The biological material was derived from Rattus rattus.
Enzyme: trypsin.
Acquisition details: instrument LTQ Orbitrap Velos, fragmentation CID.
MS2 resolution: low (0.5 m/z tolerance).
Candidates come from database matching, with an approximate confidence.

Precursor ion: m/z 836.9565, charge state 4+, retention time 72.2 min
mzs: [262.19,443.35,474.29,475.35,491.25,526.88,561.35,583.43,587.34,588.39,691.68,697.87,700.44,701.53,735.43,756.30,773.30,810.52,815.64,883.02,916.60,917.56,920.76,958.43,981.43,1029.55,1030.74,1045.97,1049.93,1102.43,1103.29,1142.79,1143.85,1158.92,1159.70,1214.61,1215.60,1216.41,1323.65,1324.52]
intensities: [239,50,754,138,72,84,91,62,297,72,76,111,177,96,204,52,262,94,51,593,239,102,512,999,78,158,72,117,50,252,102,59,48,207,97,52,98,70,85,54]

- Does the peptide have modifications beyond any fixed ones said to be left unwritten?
  Yes. Modification entry: an iTRAQ 8-plex tag on the N-terminus, carbamidomethylation on C3, oxidation on M5 and an iTRAQ 8-plex tag on K11.

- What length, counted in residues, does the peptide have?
  Its length is 23 residues.

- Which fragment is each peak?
  262.19 y(2) +SR, 474.29 y(4) +PD, 587.34 y(5) +L, 700.44 y(6) +L, 815.64 y(7) +D, 916.60 y(8) +T, 1029.55 y(9) +I, 1142.79 y(10) +L, 561.35 b(2) +[iTRAQ8plex]-QQ, 981.43 b(5) +C[Carbamidomethyl]LM[Oxidation], 491.25 b(5)^2+, 526.88 b(6)^2+ +A, 583.43 b(7)^2+ +L, 1045.97 b(12)^2+, 1102.43 b(13)^2+ +L, 1158.92 b(14)^2+ +L, 1215.60 b(15)^2+ +I, 1323.65 b(17)^2+ +TD, 475.35 y(4) isotope, 588.39 y(5) isotope, 701.53 y(6) isotope, 917.56 y(8) isotope, 1030.74 y(9) isotope, 1143.85 y(10) isotope

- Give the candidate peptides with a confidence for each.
  [iTRAQ8plex]-QQC[Carbamidomethyl]LM[Oxidation]ALDTFK[iTRAQ8plex]ELLITDLLPDSR 0.99

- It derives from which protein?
  CCAAT/enhancer-binding protein zeta (Cebpz, D3ZNU1, Rattus norvegicus), residues 274 to 296.

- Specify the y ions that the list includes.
  y2, y4, y5, y6, y7, y8, y9 and y10.